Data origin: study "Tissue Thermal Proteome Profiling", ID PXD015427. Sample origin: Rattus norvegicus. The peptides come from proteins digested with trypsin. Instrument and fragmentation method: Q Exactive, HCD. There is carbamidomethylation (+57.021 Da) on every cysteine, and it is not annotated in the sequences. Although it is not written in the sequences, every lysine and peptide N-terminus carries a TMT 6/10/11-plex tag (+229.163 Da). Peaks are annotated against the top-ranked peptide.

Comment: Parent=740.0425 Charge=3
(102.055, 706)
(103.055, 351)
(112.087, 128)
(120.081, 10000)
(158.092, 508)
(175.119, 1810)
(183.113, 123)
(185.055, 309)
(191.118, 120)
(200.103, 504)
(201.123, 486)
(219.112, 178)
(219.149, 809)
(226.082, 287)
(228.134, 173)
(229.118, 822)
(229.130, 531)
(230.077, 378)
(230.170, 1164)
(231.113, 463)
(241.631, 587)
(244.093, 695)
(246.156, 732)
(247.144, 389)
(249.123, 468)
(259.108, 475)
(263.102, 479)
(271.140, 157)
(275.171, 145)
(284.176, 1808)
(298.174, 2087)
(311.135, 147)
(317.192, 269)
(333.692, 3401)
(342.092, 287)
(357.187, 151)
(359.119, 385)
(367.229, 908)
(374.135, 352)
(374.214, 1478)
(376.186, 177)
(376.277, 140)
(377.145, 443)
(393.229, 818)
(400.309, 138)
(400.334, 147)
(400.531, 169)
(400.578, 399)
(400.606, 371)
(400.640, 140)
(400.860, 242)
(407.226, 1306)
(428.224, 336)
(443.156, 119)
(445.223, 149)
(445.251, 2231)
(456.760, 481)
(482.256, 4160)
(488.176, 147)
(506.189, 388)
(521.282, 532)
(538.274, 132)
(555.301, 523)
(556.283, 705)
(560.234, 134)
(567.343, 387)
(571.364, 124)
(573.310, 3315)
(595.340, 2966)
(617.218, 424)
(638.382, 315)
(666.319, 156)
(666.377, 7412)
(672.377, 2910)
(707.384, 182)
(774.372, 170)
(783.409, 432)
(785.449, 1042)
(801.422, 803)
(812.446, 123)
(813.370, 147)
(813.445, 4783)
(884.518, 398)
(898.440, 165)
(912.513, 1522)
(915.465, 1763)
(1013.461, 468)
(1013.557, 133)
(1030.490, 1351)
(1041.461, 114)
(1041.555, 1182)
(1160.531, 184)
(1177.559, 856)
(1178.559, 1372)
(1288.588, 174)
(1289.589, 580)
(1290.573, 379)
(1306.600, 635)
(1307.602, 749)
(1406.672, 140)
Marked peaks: 102.055 -> immonium E; 112.087 -> immonium R-17; 120.081 -> immonium F; 158.092 -> y1-17; 175.119 -> y1; 191.118 -> int AF-28; 200.103 -> int QA; 201.123 -> int DI-28; 219.112 -> int AF; 219.149 -> int FV-28; 226.082 -> int NE-18; 228.134 -> int VQ; 229.118 -> int DI; 229.130 -> y2-17; 230.077 -> int DN; 230.170 -> whole tag; 241.631 -> b2^2+; 244.093 -> int NE; 246.156 -> y2; 247.144 -> int FV; 263.102 -> int FD; 271.140 -> int AGAA; 298.174 -> b3^2+; 317.192 -> y3; 333.692 -> b4^2+; 357.187 -> y4-17; 359.119 -> int DNE; 367.229 -> b1; 374.214 -> y4; 376.186 -> int FVE; 377.145 -> int FDN; 407.226 -> b5^2+; 428.224 -> y5-17; 445.251 -> y5; 456.760 -> b6^2+; 482.256 -> b2; 506.189 -> int EFDN; 521.282 -> b7^2+; 556.283 -> y6-17; 567.343 -> a3; 573.310 -> y6; 595.340 -> b3; 638.382 -> a4; 666.377 -> b4; 672.377 -> y7; 783.409 -> y8-18; 785.449 -> a5; 801.422 -> y8; 813.445 -> b5; 884.518 -> a6; 898.440 -> y9-17; 912.513 -> b6; 915.465 -> y9; 1013.461 -> y10-17; 1013.557 -> a7; 1030.490 -> y10; 1041.555 -> b7; 1160.531 -> y11-17; 1177.559 -> y11; 1288.588 -> y12-18; 1306.600 -> y12; 1307.602 -> y12 isotope
Sequence: HDIAFVEFDNEVQAGAAR
Match confidence: very high
Mods: only the fixed ones | Formula: C95[13C]4H149N26[15N]O31 | Intensity explained: 86% | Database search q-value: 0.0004 | Protein: U1 small nuclear ribonucleoprotein A (Snrpa, A0A9K3Y6T2) | Organism: Rattus norvegicus | Residues the ladder does not order: none